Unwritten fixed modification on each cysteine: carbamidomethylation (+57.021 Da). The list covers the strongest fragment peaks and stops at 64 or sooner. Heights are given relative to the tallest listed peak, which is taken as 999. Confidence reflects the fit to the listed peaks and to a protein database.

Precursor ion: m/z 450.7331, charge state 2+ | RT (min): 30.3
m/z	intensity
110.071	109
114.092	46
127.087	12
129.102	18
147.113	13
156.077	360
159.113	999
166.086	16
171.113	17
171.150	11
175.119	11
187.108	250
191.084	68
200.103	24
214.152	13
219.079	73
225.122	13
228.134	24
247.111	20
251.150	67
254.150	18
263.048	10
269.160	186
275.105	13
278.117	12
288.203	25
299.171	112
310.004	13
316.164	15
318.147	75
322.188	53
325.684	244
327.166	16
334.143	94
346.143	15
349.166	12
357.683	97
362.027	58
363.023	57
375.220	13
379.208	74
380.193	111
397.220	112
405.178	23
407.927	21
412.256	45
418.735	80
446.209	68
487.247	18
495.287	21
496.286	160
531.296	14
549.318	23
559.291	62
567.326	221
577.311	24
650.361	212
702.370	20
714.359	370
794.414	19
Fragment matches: y1 at 156.077, y2 at 269.160, y3 at 397.220, y4 at 496.286, y5 at 567.326, y6 at 714.359, y6++ at 357.683, b2 at 187.108, b3 at 334.143, b4 at 405.178, y2-H2O at 251.150, y3-H2O at 379.208, y3-NH3 at 380.193, y6-CH4SO at 650.361, y6-CH4SO++ at 325.684, y6-NH3++ at 349.166, a2 at 159.113, parent-CH4SO++ at 418.735, internal AV at 171.113, internal M(ox)A-CO at 191.084, internal M(ox)A at 219.079, internal VQ at 228.134, internal VM(ox) at 247.111, internal AVQ at 299.171, internal VM(ox)A at 318.147, internal AVQL at 412.256, internal M(ox)AVQ at 446.209, immonium H at 110.071
Matches:
* SVM(ox)AVQLH (confidence 99%)
PTMs: oxidation on M3; Molecular formula: C38H65N11O12S; Theoretical neutral mass: 899.4535 Da; Error: -2.0 ppm; Intensity explained: 86%; Bond coverage: 6 of 7; Organism: Homo sapiens; Precursor neutral mass: 899.452 Da; Order not shown by the fragments: S1-V2

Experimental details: Taxonomy: Homo sapiens. The technique used to fragment the peptides was HCD.